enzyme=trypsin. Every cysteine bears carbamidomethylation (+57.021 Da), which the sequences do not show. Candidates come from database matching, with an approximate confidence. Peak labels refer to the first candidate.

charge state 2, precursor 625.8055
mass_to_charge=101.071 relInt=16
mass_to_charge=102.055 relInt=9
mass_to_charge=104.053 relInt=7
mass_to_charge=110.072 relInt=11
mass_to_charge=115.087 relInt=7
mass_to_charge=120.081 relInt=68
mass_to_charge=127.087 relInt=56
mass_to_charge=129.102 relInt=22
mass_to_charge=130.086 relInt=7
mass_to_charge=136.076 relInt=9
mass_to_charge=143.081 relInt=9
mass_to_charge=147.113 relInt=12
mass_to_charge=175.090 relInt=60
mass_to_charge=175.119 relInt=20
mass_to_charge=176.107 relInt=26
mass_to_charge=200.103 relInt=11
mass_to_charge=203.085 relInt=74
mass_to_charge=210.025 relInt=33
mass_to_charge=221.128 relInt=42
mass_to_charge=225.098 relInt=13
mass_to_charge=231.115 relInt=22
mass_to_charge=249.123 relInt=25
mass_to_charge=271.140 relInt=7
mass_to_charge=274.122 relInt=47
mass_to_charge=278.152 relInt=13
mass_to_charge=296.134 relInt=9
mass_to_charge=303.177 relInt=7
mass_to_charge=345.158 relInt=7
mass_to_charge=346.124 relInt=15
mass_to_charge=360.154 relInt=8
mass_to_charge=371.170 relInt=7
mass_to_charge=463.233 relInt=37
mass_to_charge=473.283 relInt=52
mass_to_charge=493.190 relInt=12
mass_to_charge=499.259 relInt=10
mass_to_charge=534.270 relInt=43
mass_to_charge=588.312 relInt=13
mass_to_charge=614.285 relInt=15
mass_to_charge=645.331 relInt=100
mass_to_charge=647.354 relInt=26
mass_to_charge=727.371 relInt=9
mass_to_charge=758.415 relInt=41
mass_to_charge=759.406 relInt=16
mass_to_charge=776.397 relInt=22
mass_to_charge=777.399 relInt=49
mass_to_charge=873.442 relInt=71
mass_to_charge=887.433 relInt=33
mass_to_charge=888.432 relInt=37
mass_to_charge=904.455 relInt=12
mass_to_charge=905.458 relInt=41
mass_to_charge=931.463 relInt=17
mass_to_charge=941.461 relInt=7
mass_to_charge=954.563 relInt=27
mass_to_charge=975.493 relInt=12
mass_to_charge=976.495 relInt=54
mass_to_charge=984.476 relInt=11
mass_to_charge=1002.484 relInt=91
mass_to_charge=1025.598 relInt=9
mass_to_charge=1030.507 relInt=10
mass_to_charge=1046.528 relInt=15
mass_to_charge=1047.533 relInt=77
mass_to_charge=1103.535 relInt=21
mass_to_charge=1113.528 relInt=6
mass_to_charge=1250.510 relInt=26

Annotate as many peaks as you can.
101.071 imm Q, 102.055 imm E, 120.081 imm F, 175.119 y1, 221.128 a2, 231.115 b2-H2O, 249.123 b2, 303.177 y2, 346.124 int TED, 360.154 b3-H2O, 473.283 y4, 493.190 b4, 588.312 y5, 645.331 y6, 758.415 y7, 873.442 y8, 984.476 y9-H2O, 1002.484 y9, 1103.535 y10

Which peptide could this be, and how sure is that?
FTEDLGDGIQR
Est. probability: 99%
Probably co-isolated: AMAAQELAGQMK (2+), giving 147.113 y1, 203.085 b2, 274.122 b3, 278.152 y2, 345.158 b4, 463.233 y4, 534.270 y5, 647.354 y6, 776.397 y7, 904.455 y8, 975.493 y9, 1046.528 y10